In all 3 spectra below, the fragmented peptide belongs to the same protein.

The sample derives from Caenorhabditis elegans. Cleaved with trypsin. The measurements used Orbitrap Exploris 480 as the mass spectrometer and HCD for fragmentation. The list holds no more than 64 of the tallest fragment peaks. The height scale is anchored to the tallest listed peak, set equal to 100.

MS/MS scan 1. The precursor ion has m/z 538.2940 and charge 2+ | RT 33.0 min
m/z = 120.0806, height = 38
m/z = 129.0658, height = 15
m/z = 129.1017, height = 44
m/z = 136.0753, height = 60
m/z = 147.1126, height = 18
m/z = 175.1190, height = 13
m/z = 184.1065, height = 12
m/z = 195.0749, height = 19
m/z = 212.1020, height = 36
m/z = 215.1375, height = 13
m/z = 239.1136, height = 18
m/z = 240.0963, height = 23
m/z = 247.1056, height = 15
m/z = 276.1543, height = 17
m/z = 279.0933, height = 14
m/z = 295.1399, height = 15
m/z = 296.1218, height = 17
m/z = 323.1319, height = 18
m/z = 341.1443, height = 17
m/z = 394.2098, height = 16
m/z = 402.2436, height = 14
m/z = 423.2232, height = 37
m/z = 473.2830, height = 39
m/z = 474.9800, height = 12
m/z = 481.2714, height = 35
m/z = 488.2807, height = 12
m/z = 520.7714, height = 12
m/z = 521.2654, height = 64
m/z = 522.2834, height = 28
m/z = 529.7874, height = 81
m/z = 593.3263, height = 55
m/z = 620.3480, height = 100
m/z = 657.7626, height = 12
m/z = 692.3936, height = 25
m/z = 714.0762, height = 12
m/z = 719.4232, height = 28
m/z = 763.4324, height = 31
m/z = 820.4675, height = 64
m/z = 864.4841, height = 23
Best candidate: NPTAVAVFEK
Confidence: 99%
Fragment assignments:
mz,ion
120.0806,Imm-F
129.1017,y_1-H2O
147.1126,y_1
184.1065,a_2
195.0749,b_2-NH3
212.1020,b_2
276.1543,y_2
295.1399,b_3-H2O
296.1218,b_3-NH3
423.2232,y_3
481.2714,y_9^2
522.2834,y_4
593.3263,y_5
692.3936,y_6
763.4324,y_7
864.4841,y_8

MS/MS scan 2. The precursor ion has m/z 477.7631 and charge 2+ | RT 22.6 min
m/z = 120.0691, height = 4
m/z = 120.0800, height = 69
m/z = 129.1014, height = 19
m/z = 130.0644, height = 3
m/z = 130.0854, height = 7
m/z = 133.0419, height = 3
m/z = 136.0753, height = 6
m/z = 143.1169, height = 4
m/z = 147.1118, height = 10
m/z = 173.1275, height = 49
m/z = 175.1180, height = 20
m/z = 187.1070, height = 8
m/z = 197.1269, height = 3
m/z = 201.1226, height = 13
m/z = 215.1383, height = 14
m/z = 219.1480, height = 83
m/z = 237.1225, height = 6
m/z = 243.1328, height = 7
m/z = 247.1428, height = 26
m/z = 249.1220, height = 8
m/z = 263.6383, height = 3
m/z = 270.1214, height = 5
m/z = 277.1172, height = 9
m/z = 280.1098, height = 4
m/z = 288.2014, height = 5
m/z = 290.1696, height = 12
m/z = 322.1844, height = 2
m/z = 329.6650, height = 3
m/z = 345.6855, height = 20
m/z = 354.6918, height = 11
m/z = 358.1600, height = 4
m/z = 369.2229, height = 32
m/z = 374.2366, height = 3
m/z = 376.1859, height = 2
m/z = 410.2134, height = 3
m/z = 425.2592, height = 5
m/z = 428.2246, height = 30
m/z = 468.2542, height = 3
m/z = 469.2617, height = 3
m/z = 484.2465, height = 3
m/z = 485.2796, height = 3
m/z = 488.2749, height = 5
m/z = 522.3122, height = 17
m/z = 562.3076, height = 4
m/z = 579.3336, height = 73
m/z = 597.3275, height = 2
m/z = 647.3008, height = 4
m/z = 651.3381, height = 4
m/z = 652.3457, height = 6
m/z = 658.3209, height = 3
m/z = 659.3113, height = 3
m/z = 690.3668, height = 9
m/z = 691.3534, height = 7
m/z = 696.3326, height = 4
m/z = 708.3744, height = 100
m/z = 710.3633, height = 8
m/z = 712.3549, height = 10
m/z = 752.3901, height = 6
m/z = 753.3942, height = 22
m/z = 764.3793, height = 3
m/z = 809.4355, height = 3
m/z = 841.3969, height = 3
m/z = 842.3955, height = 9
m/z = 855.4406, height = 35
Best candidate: VFEGPHLR
Confidence: 99%
Fragment assignments:
mz,ion
120.0800,Imm-F
175.1180,y_1
219.1480,a_2
247.1428,b_2
249.1220,internal FE-CO
277.1172,internal FE
288.2014,y_2
290.1696,y_5^2
345.6855,y_6-H2O^2
354.6918,y_6^2
376.1859,b_3
425.2592,y_3
428.2246,y_7^2
522.3122,y_4
562.3076,y_5-NH3
579.3336,y_5
690.3668,y_6-H2O
691.3534,y_6-NH3
708.3744,y_6
855.4406,y_7

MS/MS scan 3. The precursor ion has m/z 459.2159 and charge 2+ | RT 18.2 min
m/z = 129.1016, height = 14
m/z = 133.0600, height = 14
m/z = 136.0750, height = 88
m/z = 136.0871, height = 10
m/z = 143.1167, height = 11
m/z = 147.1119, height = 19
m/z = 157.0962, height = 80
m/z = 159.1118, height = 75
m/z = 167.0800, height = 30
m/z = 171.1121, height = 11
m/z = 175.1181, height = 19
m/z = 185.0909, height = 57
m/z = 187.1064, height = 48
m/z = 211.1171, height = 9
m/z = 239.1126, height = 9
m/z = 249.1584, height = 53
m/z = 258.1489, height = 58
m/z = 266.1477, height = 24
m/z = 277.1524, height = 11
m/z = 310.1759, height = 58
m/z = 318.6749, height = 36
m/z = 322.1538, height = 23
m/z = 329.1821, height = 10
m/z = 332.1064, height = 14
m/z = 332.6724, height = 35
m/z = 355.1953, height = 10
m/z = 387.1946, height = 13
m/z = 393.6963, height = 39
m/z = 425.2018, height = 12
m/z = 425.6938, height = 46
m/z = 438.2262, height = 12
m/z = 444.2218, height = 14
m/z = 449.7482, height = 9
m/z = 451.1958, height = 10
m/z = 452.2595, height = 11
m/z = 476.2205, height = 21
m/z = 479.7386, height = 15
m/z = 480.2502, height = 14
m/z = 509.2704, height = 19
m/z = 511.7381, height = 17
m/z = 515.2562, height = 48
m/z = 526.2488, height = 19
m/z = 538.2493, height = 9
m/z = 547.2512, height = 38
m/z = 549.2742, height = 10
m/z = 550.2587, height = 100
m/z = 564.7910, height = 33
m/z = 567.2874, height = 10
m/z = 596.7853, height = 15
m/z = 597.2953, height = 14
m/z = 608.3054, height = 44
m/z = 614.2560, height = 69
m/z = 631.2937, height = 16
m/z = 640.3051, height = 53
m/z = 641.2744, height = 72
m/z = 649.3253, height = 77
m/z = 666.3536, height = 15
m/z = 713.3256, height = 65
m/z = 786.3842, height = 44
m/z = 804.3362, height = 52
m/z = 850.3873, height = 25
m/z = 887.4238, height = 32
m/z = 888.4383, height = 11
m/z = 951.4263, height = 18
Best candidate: LYDTDYK
Confidence: 99%
Fragment assignments:
mz,ion
129.1016,y_1-H2O
136.0750,Imm-Y
147.1119,y_1
249.1584,a_2
277.1524,b_2
310.1759,y_2
425.2018,y_3
526.2488,y_4
641.2744,y_5
804.3362,y_6

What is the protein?
RING-type domain-containing protein (CELE_R74.8, O45722).

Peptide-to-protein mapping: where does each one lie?
VFEGPHLR (241-248), NPTAVAVFEK (249-258), LYDTDYK (431-437).

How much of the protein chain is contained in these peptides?
5% of the protein: 25 of 506 residues.